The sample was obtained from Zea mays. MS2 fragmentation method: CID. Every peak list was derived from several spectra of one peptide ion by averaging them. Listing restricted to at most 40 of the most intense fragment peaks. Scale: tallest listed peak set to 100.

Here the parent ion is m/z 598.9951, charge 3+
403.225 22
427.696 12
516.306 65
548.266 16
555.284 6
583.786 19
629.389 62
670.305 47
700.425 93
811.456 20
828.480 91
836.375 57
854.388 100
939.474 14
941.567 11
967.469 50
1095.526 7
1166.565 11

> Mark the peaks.
| m/z | ion |
|---|---|
| 854.388 | b8 |
| 700.425 | y6 |
| 828.480 | y7 |
| 516.306 | y4 |
| 629.389 | y5 |
| 836.375 | b8-H2O |
| 967.469 | b9 |
| 670.305 | b6 |
| 403.225 | y3 |
| 811.456 | y7-NH3 |
| 583.786 | b11++ |
| 548.266 | b10++ |
| 939.474 | a9 |
| 427.696 | b8++ |
| 941.567 | y8 |
| 1166.565 | b11 |
| 1095.526 | b10 |
| 555.284 | b5 |

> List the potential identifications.
SVRPDDPSIQAILIDR
Certainty: secure

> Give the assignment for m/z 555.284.
m/z 555.284 represents b5, namely the first 5 residues (SVRPD), charge 1+.

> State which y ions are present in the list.
y3, y4, y5, y6, y7 and y8.

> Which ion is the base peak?
m/z: 854.388 | Ion: b8 | Description: the first 8 residues (SVRPDDPS), charge 1+